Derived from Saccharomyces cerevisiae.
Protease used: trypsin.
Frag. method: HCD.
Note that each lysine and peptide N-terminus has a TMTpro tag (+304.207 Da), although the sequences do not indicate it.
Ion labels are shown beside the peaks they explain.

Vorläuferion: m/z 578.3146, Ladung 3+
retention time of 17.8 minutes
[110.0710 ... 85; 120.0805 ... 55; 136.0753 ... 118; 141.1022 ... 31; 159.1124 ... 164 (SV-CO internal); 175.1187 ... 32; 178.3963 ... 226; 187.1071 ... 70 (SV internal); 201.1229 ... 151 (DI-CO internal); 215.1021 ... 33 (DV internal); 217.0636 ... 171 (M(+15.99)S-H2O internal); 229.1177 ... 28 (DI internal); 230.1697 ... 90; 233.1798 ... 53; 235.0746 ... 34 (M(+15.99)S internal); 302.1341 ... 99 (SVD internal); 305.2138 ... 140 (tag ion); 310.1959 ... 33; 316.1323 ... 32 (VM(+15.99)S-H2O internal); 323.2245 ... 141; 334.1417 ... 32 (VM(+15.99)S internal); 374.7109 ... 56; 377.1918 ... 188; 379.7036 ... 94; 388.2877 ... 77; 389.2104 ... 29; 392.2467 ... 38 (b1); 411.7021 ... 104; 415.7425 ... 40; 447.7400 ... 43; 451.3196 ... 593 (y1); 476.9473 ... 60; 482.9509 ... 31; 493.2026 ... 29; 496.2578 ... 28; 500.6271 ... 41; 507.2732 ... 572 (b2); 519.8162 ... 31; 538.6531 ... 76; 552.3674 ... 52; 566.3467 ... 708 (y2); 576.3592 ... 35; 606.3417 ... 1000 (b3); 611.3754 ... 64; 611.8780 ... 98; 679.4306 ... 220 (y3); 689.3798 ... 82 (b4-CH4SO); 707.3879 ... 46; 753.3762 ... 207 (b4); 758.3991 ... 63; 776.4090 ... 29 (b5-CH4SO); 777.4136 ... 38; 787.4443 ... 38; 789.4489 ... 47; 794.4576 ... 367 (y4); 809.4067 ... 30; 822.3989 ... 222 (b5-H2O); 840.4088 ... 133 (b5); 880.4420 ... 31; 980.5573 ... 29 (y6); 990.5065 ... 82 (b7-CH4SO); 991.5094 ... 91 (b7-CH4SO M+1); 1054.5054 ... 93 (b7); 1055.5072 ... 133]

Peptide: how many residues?
A total of 10 residues.

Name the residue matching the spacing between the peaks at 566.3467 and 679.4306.
The two peaks differ by 113.0839; this matches leucine or isoleucine (L/I), residue mass 113.0841.

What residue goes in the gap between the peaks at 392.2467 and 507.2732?
The gap is 115.0265, which matches aspartate (D), residue mass 115.0269.

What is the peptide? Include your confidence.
{"SDVM(+15.99)SVDIDK": "very strong, 99%"}

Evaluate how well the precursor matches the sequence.
The m/z should be 578.3143 in theory, so the error is +0.6 ppm.

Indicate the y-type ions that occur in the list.
y1, y2, y3, y4 and y6.